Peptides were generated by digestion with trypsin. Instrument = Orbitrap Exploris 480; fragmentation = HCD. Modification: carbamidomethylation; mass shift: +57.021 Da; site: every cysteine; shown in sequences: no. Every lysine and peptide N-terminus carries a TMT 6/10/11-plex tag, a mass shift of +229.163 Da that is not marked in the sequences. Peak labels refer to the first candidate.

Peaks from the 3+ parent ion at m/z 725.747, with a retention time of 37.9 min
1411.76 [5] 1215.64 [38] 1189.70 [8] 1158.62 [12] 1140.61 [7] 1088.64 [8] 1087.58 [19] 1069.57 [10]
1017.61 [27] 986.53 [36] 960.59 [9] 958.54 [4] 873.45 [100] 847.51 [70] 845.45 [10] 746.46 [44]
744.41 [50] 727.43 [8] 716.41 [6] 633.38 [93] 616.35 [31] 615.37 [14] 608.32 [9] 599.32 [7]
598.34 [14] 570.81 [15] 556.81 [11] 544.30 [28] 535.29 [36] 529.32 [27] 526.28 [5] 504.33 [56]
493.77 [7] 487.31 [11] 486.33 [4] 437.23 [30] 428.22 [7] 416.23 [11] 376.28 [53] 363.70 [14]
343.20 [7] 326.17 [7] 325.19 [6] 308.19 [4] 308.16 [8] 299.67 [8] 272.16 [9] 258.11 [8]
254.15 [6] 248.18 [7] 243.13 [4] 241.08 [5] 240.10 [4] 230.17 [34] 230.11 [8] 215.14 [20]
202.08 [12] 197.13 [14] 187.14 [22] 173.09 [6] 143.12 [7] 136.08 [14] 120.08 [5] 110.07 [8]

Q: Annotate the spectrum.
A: y1 +K (376.28), y2 +Q (504.33), y3 +E (633.38), y4 +I (746.46), y5 +T (847.51), y6 +I (960.59), y7 +G (1017.61), y9 +TA (1189.70), y11^2 +EL (716.41), b2 +GE (416.23), b3 +L (529.32), b4 +S (616.35), b5 +Q (744.41), b6 +E (873.45), b7 +L (986.53), b8 +T (1087.58), b9 +A (1158.62), b10 +G (1215.64), y2-18 (486.33), y2-17 (487.31), y3-18 (615.37), y3-18^2 (308.19), b4-18 (598.34), b8-18 (1069.57), b9-18 (1140.61), b12-18 (1411.76), a6 (845.45), a7 (958.54), internal TA (173.09), internal LT-28 (187.14), internal LT-18 (197.13), internal LT (215.14), internal TAG (230.11), internal QE-18 (240.10), internal EL (243.13), internal GIT-18 (254.15), internal QE (258.11), internal GIT (272.16), internal LTAG (343.20), tag ion (230.17)

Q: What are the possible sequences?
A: GELSQELTAGITIEQK - 99%

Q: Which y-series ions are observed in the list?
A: y1, y2, y3, y4, y5, y6, y7, y9 and y11.

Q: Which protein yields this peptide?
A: Large ribosomal subunit protein uL6 (rplF, A0A1Z3W7M0, Chryseobacterium indologenes), residues 31 to 46 (shared; other genes: 1).

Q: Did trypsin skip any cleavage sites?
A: None present.

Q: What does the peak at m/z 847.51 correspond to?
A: The peak at m/z 847.51 is assigned to y5, which represents the last 5 residues (TIEQK), charge 1+.